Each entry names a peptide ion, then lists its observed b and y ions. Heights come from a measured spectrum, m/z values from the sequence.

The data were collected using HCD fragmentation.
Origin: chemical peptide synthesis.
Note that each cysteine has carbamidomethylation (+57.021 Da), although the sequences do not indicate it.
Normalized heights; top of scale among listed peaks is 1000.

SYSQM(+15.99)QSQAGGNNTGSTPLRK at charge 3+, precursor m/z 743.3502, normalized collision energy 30
147.113, 54 [y1];
251.103, 534 [b2];
338.135, 116 [b3];
379.730, 84 [y7 2+];
430.253, 99 [y8 2+];
466.193, 70 [b4];
513.351, 246 [y4];
572.807, 62 [y11 2+];
601.318, 330 [y12 2+];
613.229, 77 [b5];
614.398, 89 [y5];
636.836, 398 [y13 2+];
700.866, 219 [y14 2+];
701.430, 131 [y6];
744.382, 817 [y15 2+];
758.452, 456 [y7];
808.411, 427 [y16 2+];
859.500, 151 [y8];
881.929, 746 [y17 2+];
945.958, 179 [y18 2+];
973.543, 115 [y9];
989.474, 1000 [y19 2+];
1201.628, 83 [y12]

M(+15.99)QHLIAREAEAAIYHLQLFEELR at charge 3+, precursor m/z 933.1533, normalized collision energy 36
175.119, 437 [y1];
288.203, 636 [y2];
413.160, 69 [b3];
526.244, 97 [b4];
546.288, 101 [y4];
592.825, 235 [y9 2+];
598.298, 371 [b10 2+];
633.817, 721 [b11 2+];
639.328, 62 [b5];
669.335, 558 [b12 2+];
693.357, 376 [y5];
725.877, 71 [b13 2+];
806.441, 512 [y6];
934.499, 1000 [y7];
1047.583, 917 [y8];
1184.642, 467 [y9];
1193.150, 74 [y20 2+];
1347.706, 413 [y10]

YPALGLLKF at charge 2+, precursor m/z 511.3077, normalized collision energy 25
166.086, 130 [y1];
261.123, 160 [b2];
294.181, 119 [y2];
332.160, 99 [b3];
345.731, 3 [y6 2+];
381.250, 9 [y7 2+];
407.265, 38 [y3];
428.768, 45 [b8 2+];
429.776, 1000 [y8 2+];
445.245, 80 [b4];
520.349, 18 [y4];
577.371, 181 [y5];
615.350, 76 [b6];
690.455, 99 [y6];
728.434, 160 [b7];
761.492, 260 [y7];
856.529, 55 [b8];
858.545, 170 [y8]

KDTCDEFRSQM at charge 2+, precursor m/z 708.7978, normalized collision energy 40
150.058, 119 [y1];
244.129, 403 [b2];
345.177, 124 [b3];
521.250, 233 [y4];
668.318, 864 [y5];
797.361, 1000 [y6];
912.388, 529 [y7];
1072.419, 474 [y8];
1173.466, 691 [y9];
1288.493, 508 [y10]

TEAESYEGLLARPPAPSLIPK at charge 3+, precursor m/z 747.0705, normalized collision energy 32
147.113, 81 [y1];
231.098, 666 [b2];
244.166, 1000 [y2];
302.135, 219 [b3];
357.250, 53 [y3];
431.177, 42 [b4];
460.284, 11 [y9 2+];
470.334, 10 [y4];
518.209, 17 [b5];
538.335, 15 [y10 2+];
573.853, 28 [y11 2+];
630.395, 57 [y12 2+];
654.419, 26 [y6];
686.937, 15 [y13 2+];
715.448, 119 [y14 2+];
779.969, 101 [y15 2+];
861.501, 89 [y16 2+];
905.017, 157 [y17 2+];
919.561, 58 [y9];
969.538, 78 [y18 2+];
1005.057, 152 [y19 2+];
1075.662, 24 [y10];
1146.699, 27 [y11];
1259.783, 31 [y12];
1429.889, 13 [y14]

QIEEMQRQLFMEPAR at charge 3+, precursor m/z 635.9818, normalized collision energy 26
175.119, 61 [y1];
242.150, 112 [b2];
343.209, 189 [y3];
375.684, 80 [y6 2+];
458.221, 33 [b7 2+];
472.251, 151 [y4];
574.306, 114 [y9 2+];
603.292, 323 [y5];
638.335, 172 [y10 2+];
703.855, 326 [y11 2+];
750.360, 266 [y6];
768.377, 318 [y12 2+];
832.898, 1000 [y13 2+];
889.440, 102 [y14 2+]

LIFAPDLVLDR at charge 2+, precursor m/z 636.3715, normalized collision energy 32
175.119, 187 [y1];
227.175, 727 [b2];
290.146, 24 [y2];
374.244, 319 [b3];
403.230, 72 [y3];
414.235, 596 [y7 2+];
445.281, 58 [b4];
449.753, 48 [y8 2+];
502.298, 69 [y4];
523.287, 2 [y9 2+];
615.382, 257 [y5];
657.361, 2 [b6];
730.409, 80 [y6];
827.462, 1000 [y7];
898.499, 297 [y8];
1045.568, 928 [y9];
1158.652, 19 [y10]

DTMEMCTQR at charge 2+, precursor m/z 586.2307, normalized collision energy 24
175.119, 144 [y1];
217.082, 303 [b2];
303.178, 59 [y2];
348.122, 56 [b3];
404.225, 122 [y3];
477.165, 203 [b4];
478.193, 481 [y7 2+];
564.256, 566 [y4];
608.205, 55 [b5];
695.296, 920 [y5];
824.339, 1000 [y6];
955.379, 486 [y7]